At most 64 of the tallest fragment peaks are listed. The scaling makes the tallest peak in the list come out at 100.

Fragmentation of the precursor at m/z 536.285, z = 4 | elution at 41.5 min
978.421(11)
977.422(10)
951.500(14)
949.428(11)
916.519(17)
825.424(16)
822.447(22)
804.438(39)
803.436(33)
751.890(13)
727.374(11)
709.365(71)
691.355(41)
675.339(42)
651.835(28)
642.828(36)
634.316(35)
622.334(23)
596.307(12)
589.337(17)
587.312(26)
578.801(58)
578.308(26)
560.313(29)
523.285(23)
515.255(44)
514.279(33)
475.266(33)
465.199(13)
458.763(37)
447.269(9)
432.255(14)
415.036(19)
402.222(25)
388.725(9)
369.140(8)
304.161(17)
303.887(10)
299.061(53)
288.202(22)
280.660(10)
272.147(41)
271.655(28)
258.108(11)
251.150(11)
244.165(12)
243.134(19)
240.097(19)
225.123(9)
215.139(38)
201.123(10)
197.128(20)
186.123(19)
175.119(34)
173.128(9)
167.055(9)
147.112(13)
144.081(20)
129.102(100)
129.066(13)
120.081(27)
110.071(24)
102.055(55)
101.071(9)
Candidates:
1. ELLHFSIEQEIKDQKER: very high
Modified residues: none; Explained intensity: 65%; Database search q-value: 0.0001; From protein: Uveal autoantigen with coiled-coil domains and ankyrin repeats (UACA, Q9BZF9); Residues: 1276-1292; Taxon: Homo sapiens; Residues whose order the peaks leave open: E1-L2
What each peak is: {"imm. Q": 101.071, "a1": 102.055, "imm. H": 110.071, "imm. F": 120.081, "int SI-CO": 173.128, "y1": 175.119, "int SI": 201.123, "a2": 215.139, "b2-H2O": 225.123, "int EQ-H2O": 240.097, "b2": 243.134, "int LH": 251.150, "int EQ": 258.108, "y4-H2O²⁺": 271.655, "y4-NH3²⁺": 272.147, "y4²⁺": 280.660, "y2": 304.161, "y6²⁺": 402.222, "y3": 432.255, "y7²⁺": 458.763, "b4-H2O": 475.266, "y8-H2O²⁺": 514.279, "y8²⁺": 523.285, "y4": 560.313, "y9-H2O²⁺": 578.308, "y9-NH3²⁺": 578.801, "y9²⁺": 587.312, "y14³⁺": 596.307, "b5-H2O": 622.334, "y10-H2O²⁺": 642.828, "y10²⁺": 651.835, "y5": 675.339, "b6-H2O": 709.365, "b6": 727.374, "y12²⁺": 751.890, "y6": 803.436, "b7-H2O": 822.447, "y13²⁺": 825.424, "y7": 916.519, "b8-H2O": 951.500}

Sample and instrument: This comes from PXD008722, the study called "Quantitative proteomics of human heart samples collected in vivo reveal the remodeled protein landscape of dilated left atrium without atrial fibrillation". The sample is from Homo sapiens. Sample details: material: right atrium biopsy; clinical group: mitral valve regurgitation; fraction: 12. The enzyme used for digestion was trypsin. Spectra were acquired by HCD fragmentation; the instrument was Q Exactive.